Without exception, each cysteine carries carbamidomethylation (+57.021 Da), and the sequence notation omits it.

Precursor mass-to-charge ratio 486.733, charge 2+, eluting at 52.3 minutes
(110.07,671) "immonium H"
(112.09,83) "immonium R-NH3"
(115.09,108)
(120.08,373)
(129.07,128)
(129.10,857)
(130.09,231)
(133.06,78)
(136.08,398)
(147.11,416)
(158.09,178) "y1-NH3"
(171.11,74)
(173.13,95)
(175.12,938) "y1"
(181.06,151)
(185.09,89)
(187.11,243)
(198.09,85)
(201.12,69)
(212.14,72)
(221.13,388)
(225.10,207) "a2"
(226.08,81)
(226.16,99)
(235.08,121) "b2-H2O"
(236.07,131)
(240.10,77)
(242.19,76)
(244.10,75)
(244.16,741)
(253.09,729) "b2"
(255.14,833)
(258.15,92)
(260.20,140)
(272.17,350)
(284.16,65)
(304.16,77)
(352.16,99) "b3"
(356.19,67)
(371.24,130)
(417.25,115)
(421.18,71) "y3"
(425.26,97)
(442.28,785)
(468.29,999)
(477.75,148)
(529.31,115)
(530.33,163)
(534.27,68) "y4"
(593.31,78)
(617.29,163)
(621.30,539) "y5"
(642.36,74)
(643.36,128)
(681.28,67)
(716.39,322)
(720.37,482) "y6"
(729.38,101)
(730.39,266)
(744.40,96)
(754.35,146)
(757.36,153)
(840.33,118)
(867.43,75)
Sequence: DHVSLMDR
Estimated probability: 0.99
Other candidates: n/a
Elemental formula: C39H65N13O14S
Backbone bonds with an ion: 5 of 7
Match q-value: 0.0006
Precursor neutral mass: 971.451 Da

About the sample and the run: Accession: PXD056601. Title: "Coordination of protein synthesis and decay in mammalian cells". The sample comes from Mus musculus. Proteins were proteolysed with trypsin. MS/MS on Orbitrap Exploris 480, fragmentation by HCD.